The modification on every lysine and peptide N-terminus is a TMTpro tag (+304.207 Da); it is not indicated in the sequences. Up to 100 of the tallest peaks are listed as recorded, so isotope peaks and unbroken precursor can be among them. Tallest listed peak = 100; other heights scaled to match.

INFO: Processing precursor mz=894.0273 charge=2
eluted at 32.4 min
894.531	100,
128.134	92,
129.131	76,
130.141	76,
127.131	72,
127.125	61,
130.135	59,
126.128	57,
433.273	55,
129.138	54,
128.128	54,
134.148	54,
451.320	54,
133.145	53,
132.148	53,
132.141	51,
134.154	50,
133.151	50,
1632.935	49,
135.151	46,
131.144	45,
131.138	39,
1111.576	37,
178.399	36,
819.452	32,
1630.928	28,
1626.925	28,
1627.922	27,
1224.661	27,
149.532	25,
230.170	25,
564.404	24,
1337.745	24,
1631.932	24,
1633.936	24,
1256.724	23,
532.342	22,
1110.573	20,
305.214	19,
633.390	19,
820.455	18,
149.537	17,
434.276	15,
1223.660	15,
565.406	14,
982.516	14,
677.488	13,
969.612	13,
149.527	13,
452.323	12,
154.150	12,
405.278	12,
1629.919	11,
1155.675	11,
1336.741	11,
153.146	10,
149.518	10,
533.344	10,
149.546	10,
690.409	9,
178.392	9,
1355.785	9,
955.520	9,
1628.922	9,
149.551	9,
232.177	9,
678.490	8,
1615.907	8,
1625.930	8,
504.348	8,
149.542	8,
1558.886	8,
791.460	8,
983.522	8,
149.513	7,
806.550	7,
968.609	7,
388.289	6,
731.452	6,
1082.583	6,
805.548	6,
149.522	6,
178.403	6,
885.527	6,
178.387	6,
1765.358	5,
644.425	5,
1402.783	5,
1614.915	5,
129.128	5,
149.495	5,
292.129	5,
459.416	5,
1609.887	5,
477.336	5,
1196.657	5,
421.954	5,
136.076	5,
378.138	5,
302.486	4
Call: QVTGEYQLLK
ID confidence: almost certain
Calculated mass: 1786.0486 Da
Backbone bonds with an ion: 9 of 9
Protein match: Small ribosomal subunit protein mS46 (RSM28, Q03430)
Position in protein: 293-302
Protein's organism: Saccharomyces cerevisiae
Stretches of unproven order: none
Explained peaks: 128.13 reporter, 129.13 reporter, 130.14 reporter, 127.13 reporter, 127.13 reporter, 130.14 reporter, 126.13 reporter, 433.27 b1, 129.14 reporter, 128.13 reporter, 134.15 reporter, 451.32 y1, 133.15 reporter, 132.15 reporter, 132.14 reporter, 134.15 reporter, 133.15 reporter, 135.15 reporter, 131.14 reporter, 131.14 reporter, 819.45 b5, 564.40 y2, 532.34 b2, 1110.57 b7, 305.21 whole tag, 633.39 b3, 820.46 b5 isotope, 434.28 b1 isotope, 1223.66 b8, 565.41 y2 isotope, 982.52 b6, 677.49 y3, 452.32 y1 isotope, 405.28 a1, 1336.74 b9, 533.34 b2 isotope, 690.41 b4, 678.49 y3 isotope, 504.35 a2, 791.46 a5, 983.52 b6 isotope, 968.61 y5, 1082.58 a7, 805.55 y4, 129.13 reporter, 136.08 imm Y

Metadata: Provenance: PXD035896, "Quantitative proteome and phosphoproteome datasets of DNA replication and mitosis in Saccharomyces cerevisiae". Source species: Saccharomyces cerevisiae. Conditions of this sample: strain: W303; material: cells; genotype: wild type; medium: YEPD (yeast extract, peptone, glucose); method: TMT isobaric labelling. Proteins were digested with trypsin. Fragmentation used: HCD.